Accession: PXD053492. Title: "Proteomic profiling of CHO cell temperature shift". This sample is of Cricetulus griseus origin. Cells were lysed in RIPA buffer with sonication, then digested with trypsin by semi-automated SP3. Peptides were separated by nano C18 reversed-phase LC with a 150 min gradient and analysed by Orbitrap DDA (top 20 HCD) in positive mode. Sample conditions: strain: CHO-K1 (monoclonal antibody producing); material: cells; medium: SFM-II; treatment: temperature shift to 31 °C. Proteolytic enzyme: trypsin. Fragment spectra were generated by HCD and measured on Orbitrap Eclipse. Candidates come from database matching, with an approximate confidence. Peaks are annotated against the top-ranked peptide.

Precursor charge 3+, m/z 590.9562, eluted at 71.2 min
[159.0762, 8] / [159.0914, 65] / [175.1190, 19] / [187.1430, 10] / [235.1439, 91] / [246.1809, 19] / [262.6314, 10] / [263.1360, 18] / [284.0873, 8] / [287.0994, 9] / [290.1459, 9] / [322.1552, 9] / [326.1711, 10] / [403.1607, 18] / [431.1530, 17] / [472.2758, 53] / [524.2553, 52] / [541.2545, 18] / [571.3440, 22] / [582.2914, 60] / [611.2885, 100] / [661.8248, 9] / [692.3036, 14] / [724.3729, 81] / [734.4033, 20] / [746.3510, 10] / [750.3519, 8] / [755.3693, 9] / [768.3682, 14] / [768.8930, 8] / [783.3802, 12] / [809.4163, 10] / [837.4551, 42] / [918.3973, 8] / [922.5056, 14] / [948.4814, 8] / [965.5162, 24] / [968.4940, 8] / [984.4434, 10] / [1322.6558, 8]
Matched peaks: y1 175.1190, y2 290.1459, y4 524.2553, y4 2+ 262.6314, y5 611.2885, y6 724.3729, y7 837.4551, y8 965.5162, y12 1322.6558, y12 2+ 661.8248, b2 263.1360, y8-NH3 948.4814, y13-NH3 2+ 746.3510, a2 235.1439, internal DNG 287.0994, imm. W 159.0914
Top hit: VYWDNGAQIISPHDR, high
Molecular formula: C79H115N23O24; Calculated mass: 1769.8485 Da; Mass error: -1.0 ppm; Share of listed intensity explained: 59%; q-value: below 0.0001; Measured neutral mass: 1769.847 Da